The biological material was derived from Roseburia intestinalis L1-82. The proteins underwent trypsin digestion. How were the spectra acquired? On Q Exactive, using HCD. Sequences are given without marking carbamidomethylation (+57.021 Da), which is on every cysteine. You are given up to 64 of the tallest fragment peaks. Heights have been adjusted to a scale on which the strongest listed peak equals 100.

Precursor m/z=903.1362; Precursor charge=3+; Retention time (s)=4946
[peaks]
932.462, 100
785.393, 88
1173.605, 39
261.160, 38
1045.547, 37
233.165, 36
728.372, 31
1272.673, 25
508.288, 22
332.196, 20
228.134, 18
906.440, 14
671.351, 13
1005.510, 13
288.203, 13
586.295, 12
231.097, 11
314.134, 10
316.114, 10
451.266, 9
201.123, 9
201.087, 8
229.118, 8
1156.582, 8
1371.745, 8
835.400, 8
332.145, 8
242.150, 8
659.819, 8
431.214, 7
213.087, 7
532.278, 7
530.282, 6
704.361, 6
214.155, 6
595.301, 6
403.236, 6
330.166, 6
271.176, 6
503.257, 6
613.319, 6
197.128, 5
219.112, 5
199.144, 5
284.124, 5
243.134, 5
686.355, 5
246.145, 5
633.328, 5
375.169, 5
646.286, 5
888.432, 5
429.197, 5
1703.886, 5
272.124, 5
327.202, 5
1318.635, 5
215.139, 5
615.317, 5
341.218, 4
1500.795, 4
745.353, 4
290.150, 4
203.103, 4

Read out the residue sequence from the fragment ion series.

The precursor has m/z 903.1362 and charge 3+, which gives a neutral mass of 2706.387 Da.

The y ladder begins at 19.018 (water plus a proton) and is read from the C-terminus:
y2 288.203: +269.185 = a gap that may be L/I + R (this step gives no order)
y3 451.266: +163.063 = Y
y4 508.288: +57.022 = G
y5 671.351: +163.063 = Y
y6 728.372: +57.021 = G
y7 785.393: +57.021 = G
y8 932.462: +147.069 = F
y9 1045.547: +113.085 = L/I
y10 1173.605: +128.058 = Q
y11 1272.673: +99.068 = V
y12 1371.745: +99.072 = V
y13 1500.795: +129.050 = E
Mass difference, last y ion to MH+: 1206.60 = a gap (residues unknown)

Starting from a proton (1.007), the b series reads from the N-terminus:
b2 261.160: +260.153 = a gap that may be F + L/I (this step gives no order)
b3 332.196: +71.036 = A
b4 403.236: +71.040 = A
b5 532.278: +129.042 = E
b6 633.328: +101.050 = T
b7 704.361: +71.033 = A
b8 835.400: +131.039 = M
b9 906.440: +71.040 = A
b10 1005.510: +99.070 = V

The complement of y 1500.795 lies 202.10 from b 1005.510: a gap that may be A + M, or T + T (this step gives no order)

These steps get as far as <gap 260.153>AAETAMAV<gap 202.10>EVVQLFGGYGY<gap 269.185>, leaving the gaps open. Read L as L or I.

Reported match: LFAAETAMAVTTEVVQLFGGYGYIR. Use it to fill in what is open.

- LF: calculated 260.152, observed 260.153
- TT: calculated 202.095, observed 202.10
- IR: calculated 269.185, observed 269.185
Its calculated mass is 2706.373 Da, and the precursor gives 2706.387.

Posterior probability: 99%
Matched peaks: 932.462 is y8, 785.393 is y7, 1173.605 is y10, 261.160 is b2, 1045.547 is y9, 233.165 is a2, 728.372 is y6, 1272.673 is y11, 508.288 is y4, 332.196 is b3, 228.134 is int(VQ), 906.440 is b9, 671.351 is y5, 1005.510 is b10, 288.203 is y2, 231.097 is int(ET), 314.134 is int(TTE-H2O), 451.266 is y3, 201.123 is int(VT), 201.087 is int(AE), 229.118 is int(EV), 1156.582 is y10-NH3, 1371.745 is y12, 835.400 is b8, 332.145 is int(TTE), 242.150 is int(QL), 431.214 is int(VTTE), 213.087 is int(ET-H2O), 532.278 is b5, 704.361 is b7, 214.155 is int(QL-CO), 403.236 is b4, 330.166 is int(TEV), 271.176 is y2-NH3, 219.112 is int(FA), 199.144 is int(VV), 686.355 is b7-H2O, 633.328 is b6, 375.169 is int(TAMA), 888.432 is b9-H2O, 272.124 is int(AAE), 327.202 is int(VVQ), 1318.635 is b13-H2O, 615.317 is b6-H2O, 341.218 is int(VQL), 1500.795 is y13, 290.150 is int(FAA), 203.103 is int(TT)